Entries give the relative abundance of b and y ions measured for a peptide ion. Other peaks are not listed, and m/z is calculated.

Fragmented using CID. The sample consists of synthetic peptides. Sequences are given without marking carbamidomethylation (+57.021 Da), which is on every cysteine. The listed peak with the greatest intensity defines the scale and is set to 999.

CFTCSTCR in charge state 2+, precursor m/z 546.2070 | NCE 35
175.119 40 y1
262.118 20 y4++
308.106 290 b2
335.150 70 y2
392.657 80 y6++
409.154 200 b3
436.197 90 y3
466.192 20 y7++
523.229 300 y4
569.185 40 b4
656.217 20 b5
683.260 370 y5
757.264 10 b6
784.308 999 y6
917.295 60 b7
931.376 20 y7

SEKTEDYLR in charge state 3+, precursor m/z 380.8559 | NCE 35
144.605 10 y2++
173.092 10 b3++
175.119 120 y1
217.082 270 b2
223.616 20 b4++
226.137 100 y3++
283.650 80 y4++
288.203 519 y2
345.651 420 b6++
348.172 50 y5++
398.695 30 y6++
427.182 60 b7++
446.225 50 b4
451.266 340 y3
462.743 999 y7++
483.724 40 b8++
527.264 230 y8++
566.293 200 y4
575.267 60 b5
690.294 110 b6
695.336 10 y5
796.384 30 y6
853.357 10 b7

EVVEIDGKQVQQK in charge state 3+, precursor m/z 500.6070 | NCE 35
229.118 75 b2
315.682 21 y5++
379.730 11 y6++
403.230 32 y3
408.240 107 y7++
457.229 32 b4
465.754 999 y8++
522.296 623 y9++
586.817 902 y10++
630.357 54 y5
636.351 215 y11++
685.340 11 b6

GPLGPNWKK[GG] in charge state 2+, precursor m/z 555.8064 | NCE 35
261.156 230 y1
268.166 130 b3
325.187 170 b4
345.190 10 y4++
389.251 160 y2
393.716 160 y5++
422.240 110 b5
478.769 210 y7++
527.296 649 y8++
536.283 60 b6
575.330 100 y3
689.373 40 y4
722.362 60 b7
786.426 729 y5
843.447 999 y6
850.457 230 b8
956.531 150 y7

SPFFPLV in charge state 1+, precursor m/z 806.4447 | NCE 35
328.223 609 y3
332.160 280 b3
475.292 260 y4
479.229 999 b4
576.282 110 b5
622.360 70 y5
689.366 549 b6
719.413 30 y6

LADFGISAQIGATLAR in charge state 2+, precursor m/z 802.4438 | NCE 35
246.156 20 y2
300.155 30 b3
359.240 50 y3
415.248 30 y8++
447.224 30 b4
460.288 140 y4
504.245 110 b5
531.325 150 y5
588.346 549 y6
617.329 370 b6
652.870 100 y13++
701.430 300 y7
704.361 140 b7
710.383 100 y14++
745.902 70 y15++
775.398 240 b8
829.489 300 y8
900.526 340 y9
903.457 230 b9
987.558 999 y10
1016.541 340 b10
1073.563 130 b11
1100.642 150 y11
1144.600 130 b12
1157.664 220 y12
1245.647 70 b13
1304.732 20 y13
1358.731 50 b14
1429.769 60 b15

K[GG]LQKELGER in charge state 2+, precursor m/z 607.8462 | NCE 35
175.119 260 y1
304.162 40 y2
356.229 659 b2
361.183 609 y3
366.206 30 y6++
371.216 90 b5++
430.235 130 y7++
456.269 40 b7++
474.267 909 y4
484.288 579 b3
486.777 170 y8++
520.790 150 b8++
603.310 100 y5
612.383 100 b4
731.405 939 y6
741.425 549 b5
854.509 270 b6
859.463 999 y7
911.531 80 b7
972.547 90 y8
1040.573 619 b8

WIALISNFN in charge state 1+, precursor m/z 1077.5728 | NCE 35
371.208 70 b3
481.204 60 y4
484.292 290 b4
594.288 140 y5
597.376 370 b5
684.408 160 b6
707.372 150 y6
778.409 320 y7
798.451 150 b7
945.519 999 b8

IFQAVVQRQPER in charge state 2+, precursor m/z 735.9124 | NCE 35
261.160 111 b2
304.162 30 y2
389.218 333 b3
401.214 353 y3
407.220 20 y6++
460.255 242 b4
471.780 20 b8++
506.288 71 y8++
529.273 303 y4
535.809 20 b9++
541.807 121 y9++
559.324 172 b5
584.335 30 b10++
605.836 252 y10++
648.857 81 b11++
658.392 91 b6
679.370 131 y11++
685.374 81 y5
786.451 30 b7
813.433 40 y6
912.501 121 y7
942.552 454 b8
1011.569 40 y8
1070.611 464 b9
1082.607 40 y9
1167.663 20 b10
1296.706 999 b11

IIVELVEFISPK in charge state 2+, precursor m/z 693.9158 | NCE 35
227.175 40 b2
244.166 100 y2
326.244 30 b3
331.198 759 y3
444.282 50 y4
455.286 50 b4
568.370 90 b5
580.832 70 y10++
591.350 160 y5
667.439 120 b6
720.393 200 y6
796.482 110 b7
819.461 180 y7
932.545 80 y8
943.550 200 b8
1056.634 999 b9
1061.588 110 y9
1143.666 220 b10
1160.656 260 y10

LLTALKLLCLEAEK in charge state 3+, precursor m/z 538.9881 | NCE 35
227.175 90 b2
328.223 10 b3
375.179 10 y6++
476.235 10 y4
552.310 20 y9++
589.319 20 y5
608.852 90 y10++
644.371 100 y11++
694.895 999 y12++
749.350 30 y6
751.437 40 y13++

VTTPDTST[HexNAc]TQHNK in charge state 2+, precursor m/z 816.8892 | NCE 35
261.156 20 y2
398.215 80 y3
399.224 10 b4
514.251 80 b5
526.273 20 y4
615.298 749 b6
617.781 10 y9++
627.321 80 y5
666.307 999 y10++
716.831 689 y11++
767.355 90 y12++
931.448 30 y6
1018.480 70 y7
1119.528 160 y8
1234.555 10 y9
1235.564 20 b10
1331.607 180 y10
1372.623 40 b11
1432.655 30 y11
1486.666 10 b12

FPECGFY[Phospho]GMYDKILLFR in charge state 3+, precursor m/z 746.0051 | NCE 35
245.128 83 b2
322.187 125 y2
374.171 250 b3
395.271 250 y6++
435.271 375 y3
452.784 167 y7++
534.202 250 b4
548.355 999 y4
591.223 83 b5
628.347 167 y10++
661.440 625 y5
738.292 83 b6
749.862 83 y11++
789.535 167 y6
823.396 291 y12++
844.830 125 b13++
851.907 625 y13++
901.372 42 b14++
904.561 208 y7
931.922 541 y14++
981.321 42 b7
996.443 333 y15++
1038.343 83 b8
1044.970 250 y16++
1067.625 83 y8
1169.383 167 b9
1332.447 83 b10
1447.474 167 b11

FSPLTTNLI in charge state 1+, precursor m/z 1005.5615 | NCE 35
445.245 20 b4
460.277 10 y4
546.292 50 b5
561.324 90 y5
647.340 60 b6
761.383 120 b7
771.461 999 y7
858.493 20 y8
874.467 779 b8